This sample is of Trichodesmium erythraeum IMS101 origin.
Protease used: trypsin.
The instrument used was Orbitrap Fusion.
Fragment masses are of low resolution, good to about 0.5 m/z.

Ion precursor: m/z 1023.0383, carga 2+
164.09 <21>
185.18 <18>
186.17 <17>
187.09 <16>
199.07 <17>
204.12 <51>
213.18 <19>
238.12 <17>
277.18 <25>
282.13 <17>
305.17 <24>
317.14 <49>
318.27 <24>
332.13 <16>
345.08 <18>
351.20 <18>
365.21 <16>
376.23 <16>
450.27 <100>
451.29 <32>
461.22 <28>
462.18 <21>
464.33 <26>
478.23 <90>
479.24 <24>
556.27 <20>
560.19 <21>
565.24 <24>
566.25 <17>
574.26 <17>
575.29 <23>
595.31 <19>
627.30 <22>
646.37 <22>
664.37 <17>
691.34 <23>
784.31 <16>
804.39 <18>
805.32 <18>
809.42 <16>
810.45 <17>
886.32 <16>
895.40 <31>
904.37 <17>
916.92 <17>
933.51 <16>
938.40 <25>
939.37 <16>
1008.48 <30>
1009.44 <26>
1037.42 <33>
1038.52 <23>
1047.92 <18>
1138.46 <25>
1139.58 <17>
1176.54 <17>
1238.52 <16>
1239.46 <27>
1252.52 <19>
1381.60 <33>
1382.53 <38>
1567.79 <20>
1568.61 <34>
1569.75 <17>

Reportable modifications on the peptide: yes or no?
No modification to report.

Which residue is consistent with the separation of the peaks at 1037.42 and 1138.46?
Here the gap is 101.04, a match for threonine (T) with its residue mass of 101.05.

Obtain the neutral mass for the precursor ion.
Computed: 2044.062 Da. Method: (m/z − 1.00728) × 2.

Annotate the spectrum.
- 204.12: y2 +GK
- 317.14: y3 +L
- 464.33: y4 +F
- 565.24: y5 +T
- 664.37: y6 +V
- 1008.48: y10
- 1567.79: y15
- 784.31: y15++
- 916.92: y18++ +AGH
- 213.18: b2 +VL
- 478.23: b5 +AGH
- 575.29: b6 +P
- 809.42: b8 +AY
- 938.40: b9 +E
- 1037.42: b10 +V
- 1138.46: b11 +T
- 1252.52: b13 +GG
- 1381.60: b14 +E
- 185.18: a2
- 450.27: a5
- 646.37: b7 or y6-H2O
- 691.34: b14++ or y13-H2O++
- 479.24: b5 M+1
- 939.37: b9 M+1
- 1038.52: b10 M+1
- 1139.58: b11 M+1

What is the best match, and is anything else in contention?
VLAGHPAYEVTGGEVTFLGK, probability 0.99

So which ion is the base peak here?
m/z 450.27 represents a5, namely the first 5 residues (VLAGH), charge 1+, minus CO.

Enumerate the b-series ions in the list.
b2, b5, b6, b8, b9, b10, b11, b13 and b14.